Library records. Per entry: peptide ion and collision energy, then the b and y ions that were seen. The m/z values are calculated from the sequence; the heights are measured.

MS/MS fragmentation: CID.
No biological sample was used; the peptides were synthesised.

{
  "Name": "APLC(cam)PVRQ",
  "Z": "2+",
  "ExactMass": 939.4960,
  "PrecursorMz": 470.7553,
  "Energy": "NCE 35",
  "Mz": [147.076, 169.097, 250.153, 282.181, 303.178, 330.168, 386.710, 397.721, 402.246, 435.237, 442.212, 499.299, 539.265, 638.333, 659.329, 772.413, 794.434, 869.466],
  "ab": [3, 10, 1, 11, 9, 4, 8, 15, 2, 60, 32, 100, 1, 6, 55, 31, 9, 1],
  "ion": ["y1", "b2", "y4++", "b3", "y2", "y5++", "y6++", "b7++", "y3", "y7++", "b4", "y4", "b5", "b6", "y5", "y6", "b7", "y7"]
}

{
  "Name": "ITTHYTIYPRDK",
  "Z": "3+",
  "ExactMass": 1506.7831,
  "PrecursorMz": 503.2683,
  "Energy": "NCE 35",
  "Mz": [147.113, 209.624, 215.139, 227.126, 258.150, 262.140, 308.658, 316.187, 339.682, 359.182, 396.224, 415.724, 418.241, 446.748, 453.246, 497.256, 515.294, 528.280, 596.809, 616.309, 623.833, 647.333, 678.357, 681.346, 697.857, 717.357, 791.441, 830.441, 892.489, 993.504, 1055.552],
  "ab": [1, 1, 8, 1, 5, 1, 1, 1, 10, 1, 2, 2, 2, 3, 4, 21, 37, 7, 16, 2, 1, 100, 14, 21, 69, 7, 3, 9, 3, 3, 2],
  "ion": ["y1", "y3++", "b2", "b4++", "y4++", "y2", "b5++", "b3", "y5++", "b6++", "y6++", "b7++", "y3", "y7++", "b4", "b8++", "y4", "y8++", "y9++", "b5", "b10++", "y10++", "y5", "b11++", "y11++", "b6", "y6", "b7", "y7", "b8", "y8"]
}

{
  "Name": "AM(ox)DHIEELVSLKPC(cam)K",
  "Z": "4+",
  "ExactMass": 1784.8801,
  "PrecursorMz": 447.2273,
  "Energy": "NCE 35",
  "Mz": [147.113, 178.102, 219.080, 236.086, 244.807, 266.649, 292.628, 307.143, 315.525, 323.191, 357.150, 358.539, 366.707, 404.196, 416.241, 421.671, 439.248, 461.571, 471.166, 472.784, 478.213, 484.934, 493.922, 523.276, 532.291, 537.305, 571.263, 572.288, 584.250, 601.826, 645.375, 658.368, 691.853, 713.292, 726.898, 732.407, 784.411, 820.395, 831.476, 842.335, 944.560, 955.419, 1054.487, 1073.602, 1141.519],
  "ab": [1, 1, 2, 1, 1, 1, 2, 1, 1, 1, 5, 1, 9, 13, 10, 2, 13, 1, 13, 8, 4, 7, 1, 100, 4, 23, 3, 70, 2, 29, 2, 9, 1, 1, 1, 8, 1, 1, 1, 2, 1, 2, 1, 1, 1],
  "ion": ["y1", "y4+++", "b2", "b4++", "y6+++", "y4++", "b5++", "y2", "y8+++", "y5++", "b6++", "y9+++", "y6++", "y3", "y7++", "b7++", "y11+++", "b12+++", "b4", "y8++", "b8++", "y12+++", "b13+++", "y13+++", "y4", "y9++", "b10++", "y14+++", "b5", "y10++", "y5", "y11++", "b12++", "b6", "y12++", "y6", "y13++", "b14++", "y7", "b7", "y8", "b8", "b9", "y9", "b10"]
}

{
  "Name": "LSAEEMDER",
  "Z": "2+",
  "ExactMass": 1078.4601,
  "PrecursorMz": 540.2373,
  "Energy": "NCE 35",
  "Mz": [175.119, 201.123, 272.160, 304.162, 340.139, 401.203, 404.661, 419.188, 440.179, 483.695, 530.246, 550.229, 661.286, 679.272, 776.313, 808.314, 879.351, 905.356, 966.383],
  "ab": [5, 27, 3, 50, 1, 17, 1, 21, 30, 11, 25, 34, 10, 61, 32, 41, 100, 4, 27],
  "ion": ["y1", "b2", "b3", "y2", "y5++", "b4", "y6++", "y3", "y7++", "y8++", "b5", "y4", "b6", "y5", "b7", "y6", "y7", "b8", "y8"]
}

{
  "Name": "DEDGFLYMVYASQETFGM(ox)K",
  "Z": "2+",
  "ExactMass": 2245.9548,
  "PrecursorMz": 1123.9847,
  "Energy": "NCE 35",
  "Mz": [351.170, 360.104, 417.125, 498.238, 564.194, 589.263, 599.286, 677.278, 704.318, 728.328, 840.341, 842.391, 856.387, 943.419, 944.436, 971.382, 1001.950, 1014.456, 1066.471, 1070.450, 1177.519, 1233.513, 1276.588, 1304.550, 1391.582, 1407.628, 1519.641, 1570.692, 1648.684, 1683.776, 1749.731, 1830.844, 1887.866, 1896.800, 1953.821],
  "ab": [4, 1, 1, 6, 3, 1, 9, 6, 1, 10, 16, 2, 16, 58, 11, 16, 5, 51, 5, 52, 100, 24, 39, 30, 16, 49, 6, 33, 10, 13, 8, 1, 1, 11, 2],
  "ion": ["y3", "b3", "b4", "y4", "b5", "y10++", "y5", "b6", "y12++", "y6", "b7", "y14++", "y7", "y8", "y16++", "b8", "y17++", "y9", "y18++", "b9", "y10", "b10", "y11", "b11", "b12", "y12", "b13", "y13", "b14", "y14", "b15", "y15", "y16", "b16", "b17"]
}

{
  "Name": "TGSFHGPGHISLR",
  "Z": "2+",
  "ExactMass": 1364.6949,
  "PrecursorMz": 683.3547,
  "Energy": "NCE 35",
  "Mz": [246.108, 288.203, 294.132, 371.169, 375.235, 390.230, 393.177, 418.741, 487.270, 488.319, 496.241, 530.236, 539.757, 560.804, 587.257, 596.299, 604.320, 625.378, 632.831, 741.331, 779.452, 836.474, 878.390, 973.533, 991.474, 1078.506, 1120.601, 1191.591, 1207.633, 1264.655],
  "ab": [2, 2, 1, 1, 12, 1, 1, 4, 35, 11, 1, 23, 1, 9, 19, 3, 13, 7, 4, 2, 47, 100, 8, 17, 10, 1, 1, 6, 1, 1],
  "ion": ["b3", "y2", "b6++", "b8++", "y3", "y7++", "b4", "y8++", "y9++", "y4", "b10++", "b5", "b11++", "y10++", "b6", "b12++", "y11++", "y5", "y12++", "b8", "y7", "y8", "b9", "y9", "b10", "b11", "y10", "b12", "y11", "y12"]
}

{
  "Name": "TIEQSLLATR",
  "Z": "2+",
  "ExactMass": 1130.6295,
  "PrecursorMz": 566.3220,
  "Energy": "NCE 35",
  "Mz": [175.119, 215.139, 276.167, 344.182, 347.204, 459.256, 460.288, 472.240, 515.798, 559.272, 573.372, 660.404, 672.356, 785.440, 788.462, 856.477, 917.505, 957.525],
  "ab": [5, 22, 25, 9, 43, 29, 44, 6, 3, 7, 10, 28, 15, 19, 29, 12, 100, 6],
  "ion": ["y1", "b2", "y2", "b3", "y3", "y8++", "y4", "b4", "y9++", "b5", "y5", "y6", "b6", "b7", "y7", "b8", "y8", "b9"]
}

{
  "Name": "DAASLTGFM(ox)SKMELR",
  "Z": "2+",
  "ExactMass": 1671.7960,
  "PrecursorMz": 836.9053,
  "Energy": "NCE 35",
  "Mz": [258.108, 288.203, 345.140, 417.246, 458.225, 529.262, 559.272, 563.266, 608.297, 616.294, 664.839, 676.381, 693.307, 708.355, 743.873, 749.849, 763.362, 763.413, 779.392, 910.398, 910.448, 997.430, 1057.517, 1114.538, 1125.525, 1215.586, 1256.565, 1328.670, 1385.608, 1415.702, 1486.739, 1498.692],
  "ab": [5, 10, 6, 9, 4, 4, 8, 5, 22, 6, 8, 27, 5, 34, 36, 4, 27, 27, 100, 42, 42, 1, 34, 58, 2, 55, 1, 10, 8, 6, 1, 9],
  "ion": ["b3", "y2", "b4", "y3", "b5", "y8++", "b6", "b11++", "y10++", "b7", "y11++", "y5", "b13++", "y12++", "y13++", "b14++", "b8", "y6", "y14++", "b9", "y7", "b10", "y8", "y9", "b11", "y10", "b12", "y11", "b13", "y12", "y13", "b14"]
}

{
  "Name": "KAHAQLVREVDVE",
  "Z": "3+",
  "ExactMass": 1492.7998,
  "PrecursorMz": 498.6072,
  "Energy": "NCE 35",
  "Mz": [148.060, 169.103, 200.139, 247.129, 268.651, 325.193, 337.198, 362.156, 374.727, 408.235, 423.222, 452.777, 461.224, 517.299, 536.294, 543.793, 566.833, 579.312, 590.267, 624.346, 649.378, 673.881, 683.360, 746.368, 748.446, 845.436, 958.520, 1033.590, 1247.686],
  "ab": [6, 1, 1, 4, 1, 1, 1, 1, 3, 1, 1, 1, 1, 1, 1, 1, 8, 1, 1, 41, 1, 100, 1, 1, 1, 1, 1, 1, 1],
  "ion": ["y1", "b3++", "b2", "y2", "b5++", "b6++", "b3", "y3", "b7++", "b4", "y7++", "b8++", "y4", "b9++", "b5", "y9++", "b10++", "y10++", "y5", "b11++", "b6", "b12++", "y12++", "y6", "b7", "y7", "y8", "b9", "b11"]
}

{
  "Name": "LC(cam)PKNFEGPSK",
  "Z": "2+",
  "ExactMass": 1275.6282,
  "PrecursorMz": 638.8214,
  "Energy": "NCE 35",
  "Mz": [234.145, 259.134, 274.122, 307.160, 331.198, 371.175, 388.219, 445.215, 453.738, 499.270, 502.264, 517.262, 522.253, 565.769, 582.279, 613.313, 664.330, 760.381, 778.373, 889.424, 906.468, 946.445, 1003.521, 1043.498, 1130.530, 1163.551],
  "ab": [1, 1, 15, 1, 2, 1, 14, 1, 1, 2, 64, 4, 2, 3, 19, 2, 4, 2, 12, 9, 2, 2, 100, 1, 4, 1],
  "ion": ["y2", "y5++", "b2", "b5++", "y3", "b3", "y4", "b7++", "y8++", "b4", "y9++", "y5", "b9++", "b10++", "y10++", "b5", "y6", "b6", "y7", "b7", "y8", "b8", "y9", "b9", "b10", "y10"]
}

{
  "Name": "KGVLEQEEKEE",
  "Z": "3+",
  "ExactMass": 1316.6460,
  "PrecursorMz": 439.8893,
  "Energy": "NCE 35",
  "Mz": [143.100, 148.060, 186.124, 199.642, 264.163, 267.624, 277.103, 285.192, 328.192, 332.145, 392.714, 396.175, 398.276, 405.198, 457.235, 460.696, 517.238, 521.282, 527.319, 534.241, 566.772, 585.804, 595.283, 655.377, 663.283, 784.420, 791.342, 913.463, 920.384, 1033.468, 1041.557],
  "ab": [1, 12, 3, 2, 11, 4, 3, 15, 74, 13, 80, 45, 72, 29, 9, 8, 9, 7, 89, 98, 1, 100, 4, 28, 81, 6, 4, 2, 1, 1, 1],
  "ion": ["b3++", "y1", "b2", "b4++", "b5++", "y4++", "y2", "b3", "b6++", "y5++", "b7++", "y6++", "b4", "y3", "b8++", "y7++", "y8++", "b9++", "b5", "y4", "y9++", "b10++", "y10++", "b6", "y5", "b7", "y6", "b8", "y7", "y8", "b9"]
}